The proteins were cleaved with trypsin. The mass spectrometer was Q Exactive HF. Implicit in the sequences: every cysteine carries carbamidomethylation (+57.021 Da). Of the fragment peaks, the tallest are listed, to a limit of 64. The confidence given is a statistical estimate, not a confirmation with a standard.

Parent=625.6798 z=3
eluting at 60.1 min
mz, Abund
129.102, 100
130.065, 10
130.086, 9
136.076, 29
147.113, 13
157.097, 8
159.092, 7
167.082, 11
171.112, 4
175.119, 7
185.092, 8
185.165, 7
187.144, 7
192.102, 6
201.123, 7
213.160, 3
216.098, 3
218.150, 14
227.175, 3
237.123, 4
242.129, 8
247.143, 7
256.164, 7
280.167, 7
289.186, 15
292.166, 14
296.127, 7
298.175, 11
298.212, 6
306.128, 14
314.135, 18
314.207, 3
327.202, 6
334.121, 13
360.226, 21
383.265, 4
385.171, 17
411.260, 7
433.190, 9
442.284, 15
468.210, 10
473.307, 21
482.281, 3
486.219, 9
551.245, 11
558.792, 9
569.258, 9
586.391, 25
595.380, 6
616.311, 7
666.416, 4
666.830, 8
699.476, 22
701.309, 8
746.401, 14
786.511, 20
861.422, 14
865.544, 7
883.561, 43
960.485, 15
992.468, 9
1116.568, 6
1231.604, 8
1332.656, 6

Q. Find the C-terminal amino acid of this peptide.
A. Lysine, K.

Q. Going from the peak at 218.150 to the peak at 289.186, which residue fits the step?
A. gap=71.036; residue=alanine (A); residue mass=71.037

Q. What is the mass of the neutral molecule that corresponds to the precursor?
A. The value is 1874.018 Da, the product of (m/z − 1.00728) and 3.

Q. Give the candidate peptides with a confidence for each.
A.
  YKPTDATTNPSLILAAAK [99%]

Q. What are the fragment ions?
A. 129.102 = y1-H2O+, 130.086 = y1-NH3+, 136.076 = immonium Y, 147.113 = y1+, 201.123 = y2-NH3+, 218.150 = y2+, 237.123 = b4-NH3++, 256.164 = internal LAA, 280.167 = internal PSL-H2O, 289.186 = y3+, 292.166 = b2+, 296.127 = internal PTD-H2O, 298.175 = internal PSL, 298.212 = internal ILA, 314.135 = internal PTD, 314.207 = internal SLI, 327.202 = internal KPT, 360.226 = y4+, 385.171 = internal PTDA, 411.260 = internal PSLI, 442.284 = y9++, 473.307 = y5+, 486.219 = internal PTDAT, 586.391 = y6+, 595.380 = internal PSLILA, 699.476 = y7+, 786.511 = y8+, 865.544 = y9-H2O+, 883.561 = y9+, 992.468 = b9+

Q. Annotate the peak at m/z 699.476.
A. The m/z 699.476 peak is y7+, meaning the last 7 residues (LILAAAK), charge 1+.

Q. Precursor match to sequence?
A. Expected m/z 625.6789; deviation +1.4 ppm.

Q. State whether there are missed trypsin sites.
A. Zero.

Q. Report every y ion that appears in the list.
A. y1, y2, y3, y4, y5, y6, y7, y8 and y9.